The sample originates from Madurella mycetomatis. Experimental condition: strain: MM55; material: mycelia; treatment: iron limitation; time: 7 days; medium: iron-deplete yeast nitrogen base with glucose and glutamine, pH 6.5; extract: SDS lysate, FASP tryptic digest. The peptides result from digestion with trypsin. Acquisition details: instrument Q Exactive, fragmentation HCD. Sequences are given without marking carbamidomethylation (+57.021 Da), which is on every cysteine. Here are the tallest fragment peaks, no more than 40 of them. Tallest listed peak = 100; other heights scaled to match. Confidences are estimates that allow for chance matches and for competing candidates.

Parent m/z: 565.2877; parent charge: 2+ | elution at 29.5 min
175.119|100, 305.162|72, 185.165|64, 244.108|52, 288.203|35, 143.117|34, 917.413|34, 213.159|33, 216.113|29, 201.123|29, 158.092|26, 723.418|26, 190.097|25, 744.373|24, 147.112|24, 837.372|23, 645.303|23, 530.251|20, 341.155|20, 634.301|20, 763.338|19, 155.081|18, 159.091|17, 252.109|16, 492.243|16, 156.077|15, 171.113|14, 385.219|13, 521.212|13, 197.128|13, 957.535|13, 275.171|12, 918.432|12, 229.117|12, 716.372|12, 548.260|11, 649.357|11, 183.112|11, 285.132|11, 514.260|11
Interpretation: LVGPELCEGR
Probability correct: 99%
PTMs: only the fixed ones
Theoretical neutral mass: 1128.5597 Da
Matched intensity: 31%
Backbone bonds with an ion: 5 of 9
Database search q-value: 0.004
Cleavage: one end was not made by the enzyme
Residues whose order the peaks leave open: L1-V2, G3-P4, C7-G9
Ions assigned: 175.119 y1 | 185.165 a2 | 917.413 y8 | 213.159 b2 | 158.092 y1-NH3 | 634.301 y5 | 763.338 y6 | 521.212 y4